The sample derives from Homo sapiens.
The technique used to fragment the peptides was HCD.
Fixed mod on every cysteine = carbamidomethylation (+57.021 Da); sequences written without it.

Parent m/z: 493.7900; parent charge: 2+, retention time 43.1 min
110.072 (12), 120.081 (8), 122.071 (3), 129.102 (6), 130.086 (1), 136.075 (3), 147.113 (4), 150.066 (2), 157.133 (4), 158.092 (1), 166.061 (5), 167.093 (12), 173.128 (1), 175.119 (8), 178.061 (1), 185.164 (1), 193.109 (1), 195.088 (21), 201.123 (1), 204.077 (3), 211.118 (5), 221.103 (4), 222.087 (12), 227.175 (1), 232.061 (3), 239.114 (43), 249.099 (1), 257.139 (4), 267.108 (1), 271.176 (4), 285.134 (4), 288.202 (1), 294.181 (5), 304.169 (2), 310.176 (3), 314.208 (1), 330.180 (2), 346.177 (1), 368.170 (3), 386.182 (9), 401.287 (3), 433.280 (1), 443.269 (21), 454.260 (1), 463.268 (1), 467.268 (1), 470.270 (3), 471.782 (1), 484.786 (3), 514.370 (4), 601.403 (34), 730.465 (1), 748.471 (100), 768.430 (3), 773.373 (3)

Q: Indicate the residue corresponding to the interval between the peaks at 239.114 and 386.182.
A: A difference of 147.068 is observed; it matches phenylalanine (F), residue mass 147.068.

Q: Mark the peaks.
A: 175.12 is y1+; 288.20 is y2+; 401.29 is y3+; 514.37 is y4+; 601.40 is y5+; 748.47 is y6+; 443.27 is y7++; 239.11 is b2+; 386.18 is b3+; 158.09 is y1-NH3+; 271.18 is y2-NH3+; 730.47 is y6-H2O+; 221.10 is b2-H2O+; 368.17 is b3-H2O+; 211.12 is a2+; 484.79 is precursor-H2O++; 173.13 is int(SL-CO); 201.12 is int(SL); 227.18 is int(LI); 257.14 is int(HF-CO); 285.13 is int(HF); 314.21 is int(SLI); 110.07 is immonium H; 120.08 is immonium F

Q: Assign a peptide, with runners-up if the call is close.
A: THFSLILR (90%)

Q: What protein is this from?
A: Signal-transducing adaptor protein 2 (STAP2, Q9UGK3), residues 85 to 92.

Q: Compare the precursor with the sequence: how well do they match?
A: The calculated value is m/z 493.7927, and the resulting error is -5.5 ppm.

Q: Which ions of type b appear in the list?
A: b2 and b3.